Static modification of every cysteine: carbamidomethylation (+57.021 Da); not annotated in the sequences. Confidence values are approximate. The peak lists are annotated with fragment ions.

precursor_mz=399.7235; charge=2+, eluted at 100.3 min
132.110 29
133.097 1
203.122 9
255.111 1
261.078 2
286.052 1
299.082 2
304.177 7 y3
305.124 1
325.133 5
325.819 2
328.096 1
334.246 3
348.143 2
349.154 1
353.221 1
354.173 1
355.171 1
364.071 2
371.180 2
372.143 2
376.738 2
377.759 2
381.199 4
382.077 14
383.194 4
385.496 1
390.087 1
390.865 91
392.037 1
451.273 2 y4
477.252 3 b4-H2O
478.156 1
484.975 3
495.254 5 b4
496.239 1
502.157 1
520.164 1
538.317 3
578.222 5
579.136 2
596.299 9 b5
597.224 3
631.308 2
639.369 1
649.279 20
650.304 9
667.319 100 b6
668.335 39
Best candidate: IFSFTAL
Assignment confidence: 95%
Modified residues: none | Formula: C40H59N7O10 | Error: +0.1 ppm | Intensity explained: 31% | Bond coverage: 4 of 6 | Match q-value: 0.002 | From protein: Small ribosomal subunit protein uS5 (rpsE, P0A7W3) | Peptide ends: one end was not made by the enzyme | Stretches of unproven order: I1-S3

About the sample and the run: The sample was prepared from Escherichia coli. The sample: method: C18 nanoLC, Orbitrap Fusion Lumos, positive mode, DDA CID. The proteins were cleaved with trypsin. Fragmentation was carried out by CID.